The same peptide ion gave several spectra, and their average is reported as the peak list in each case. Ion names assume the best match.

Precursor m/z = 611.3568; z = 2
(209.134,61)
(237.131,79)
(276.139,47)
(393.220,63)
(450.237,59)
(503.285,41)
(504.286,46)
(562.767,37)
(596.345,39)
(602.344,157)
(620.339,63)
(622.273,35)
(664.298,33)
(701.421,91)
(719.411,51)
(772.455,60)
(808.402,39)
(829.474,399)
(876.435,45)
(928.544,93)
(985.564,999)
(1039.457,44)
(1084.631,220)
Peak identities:
y5 503.285
y7 701.421
y8 772.455
y9 829.474
y10 928.544
y11 985.564
y12 1084.631
b2 237.131
b4 393.220
b5 450.237
b7 620.339
b8 719.411
b3-H2O 276.139
a2 209.134
Rank 1: HVGVGAVVGALSR
How sure: confident
Close rivals: -
Elemental formula: C53H92N18O15; Monoisotopic mass: 1220.6990 Da; Intensity explained: 83%; Order not shown by the fragments: G9-R13

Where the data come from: The sample was sourced from Zea mays. Fragment ions were generated by CID.